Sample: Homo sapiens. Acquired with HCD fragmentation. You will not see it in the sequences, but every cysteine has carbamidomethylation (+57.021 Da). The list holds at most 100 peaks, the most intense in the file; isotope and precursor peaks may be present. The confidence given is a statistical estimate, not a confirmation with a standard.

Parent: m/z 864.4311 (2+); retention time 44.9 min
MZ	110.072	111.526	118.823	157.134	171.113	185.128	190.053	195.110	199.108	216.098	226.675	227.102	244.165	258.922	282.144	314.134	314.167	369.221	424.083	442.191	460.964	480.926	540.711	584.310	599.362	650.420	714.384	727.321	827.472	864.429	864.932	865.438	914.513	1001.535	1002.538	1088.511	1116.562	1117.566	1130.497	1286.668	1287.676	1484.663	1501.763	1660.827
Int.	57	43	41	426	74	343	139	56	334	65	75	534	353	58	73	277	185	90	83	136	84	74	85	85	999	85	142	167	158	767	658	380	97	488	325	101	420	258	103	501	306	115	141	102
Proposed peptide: PESQGLDSSLDGAARPK
Assignment confidence: firm, 99%
Not ruled out: -
Modified residues: none
Chemical formula: C71H118N22O28
Error: -0.5 ppm
Intensity explained: 74%
Bond coverage: 9 of 16
Organism: Homo sapiens
Annotated peaks: 171.11 GL internal, 199.11 a2, 216.10 SQ internal, 227.10 b2, 244.17 y2, 314.13 b3, 442.19 b4, 599.36 y6, 714.38 y7, 727.32 b7, 827.47 y8, 864.43 p++, 864.93 p++ isotope, 865.44 p++ 2nd isotope, 1001.54 y10, 1002.54 y10 isotope, 1116.56 y11, 1117.57 y11 isotope, 1286.67 y13, 1287.68 y13 isotope, 1501.76 y15